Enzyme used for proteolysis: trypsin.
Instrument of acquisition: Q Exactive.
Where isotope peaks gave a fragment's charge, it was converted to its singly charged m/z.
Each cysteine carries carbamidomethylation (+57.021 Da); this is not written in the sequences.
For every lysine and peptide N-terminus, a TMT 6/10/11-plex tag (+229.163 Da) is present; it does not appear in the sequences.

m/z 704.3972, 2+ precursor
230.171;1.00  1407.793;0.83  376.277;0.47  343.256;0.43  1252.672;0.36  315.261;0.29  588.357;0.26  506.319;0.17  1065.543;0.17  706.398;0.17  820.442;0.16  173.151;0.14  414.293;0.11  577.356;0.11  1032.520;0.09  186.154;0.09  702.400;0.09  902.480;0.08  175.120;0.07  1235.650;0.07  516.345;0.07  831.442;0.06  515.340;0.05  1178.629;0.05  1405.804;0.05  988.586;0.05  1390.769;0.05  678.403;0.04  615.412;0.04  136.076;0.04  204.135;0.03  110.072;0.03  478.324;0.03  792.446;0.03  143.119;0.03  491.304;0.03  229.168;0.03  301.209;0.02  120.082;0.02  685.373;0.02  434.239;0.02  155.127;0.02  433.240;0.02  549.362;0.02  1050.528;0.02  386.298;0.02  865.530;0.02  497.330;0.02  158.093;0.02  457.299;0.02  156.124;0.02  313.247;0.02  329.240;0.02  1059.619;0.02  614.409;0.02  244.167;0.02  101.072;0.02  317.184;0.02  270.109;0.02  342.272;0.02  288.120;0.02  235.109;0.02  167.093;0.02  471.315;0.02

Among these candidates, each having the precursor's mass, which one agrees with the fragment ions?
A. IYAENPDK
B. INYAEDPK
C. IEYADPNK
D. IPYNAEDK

A - IYAENPDK. Tally of matched b and y ions: 13 for A, 7 for B, 6 for C and 5 for D.

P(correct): 0.99
Assigned peaks: 136.076 imm(Y) | 230.171 tag ion | 235.109 internal YA | 315.261 a1 | 343.256 b1 | 376.277 y1 | 478.324 a2 | 491.304 y2 | 506.319 b2 | 549.362 a3 | 577.356 b3 | 588.357 y3 | 678.403 a4 | 685.373 y4-NH3 | 702.400 y4 | 706.398 b4 | 792.446 a5 | 820.442 b5 | 831.442 y5 | 902.480 y6 | 1032.520 b7 | 1065.543 y7 | 1407.793 precursor